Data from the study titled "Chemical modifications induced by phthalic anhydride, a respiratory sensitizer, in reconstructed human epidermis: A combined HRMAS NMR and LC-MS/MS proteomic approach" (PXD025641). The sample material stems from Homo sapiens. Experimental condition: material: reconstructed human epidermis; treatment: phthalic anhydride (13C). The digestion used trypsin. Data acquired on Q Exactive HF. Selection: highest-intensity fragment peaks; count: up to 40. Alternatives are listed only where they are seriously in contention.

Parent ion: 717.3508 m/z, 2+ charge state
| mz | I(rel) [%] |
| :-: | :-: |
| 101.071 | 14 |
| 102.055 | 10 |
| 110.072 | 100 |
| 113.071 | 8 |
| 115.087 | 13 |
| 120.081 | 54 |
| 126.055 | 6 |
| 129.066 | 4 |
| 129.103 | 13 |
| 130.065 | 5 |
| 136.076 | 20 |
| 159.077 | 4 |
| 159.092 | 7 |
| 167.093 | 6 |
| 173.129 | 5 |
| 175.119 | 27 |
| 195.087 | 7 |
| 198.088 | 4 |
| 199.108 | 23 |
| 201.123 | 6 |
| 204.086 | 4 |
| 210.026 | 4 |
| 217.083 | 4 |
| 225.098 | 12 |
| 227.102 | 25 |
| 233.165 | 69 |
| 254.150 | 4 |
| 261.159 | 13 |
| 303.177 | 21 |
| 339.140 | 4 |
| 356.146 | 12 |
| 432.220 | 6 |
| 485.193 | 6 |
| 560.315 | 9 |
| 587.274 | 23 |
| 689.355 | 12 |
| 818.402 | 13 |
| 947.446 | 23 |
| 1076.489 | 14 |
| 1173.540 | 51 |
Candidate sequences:
- FLPEEEEKEQR	0.99
PTMs: none
Calculated mass: 1432.6834 Da
Precursor error: +2.5 ppm
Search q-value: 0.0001
Protein match: Trichohyalin (TCHH, Q07283)
Location: 810-820
Organism: Homo sapiens
Measured neutral mass: 1432.687 Da
Labelled peaks: 101.071 (immonium Q), 102.055 (immonium E), 120.081 (immonium F), 175.119 (y1), 199.108 (internal PE-CO), 227.102 (internal PE), 233.165 (a2), 261.159 (b2), 303.177 (y2), 356.146 (internal PEE), 432.220 (y3), 560.315 (y4), 587.274 (y9(2+)), 689.355 (y5), 818.402 (y6), 947.446 (y7), 1076.489 (y8), 1173.540 (y9)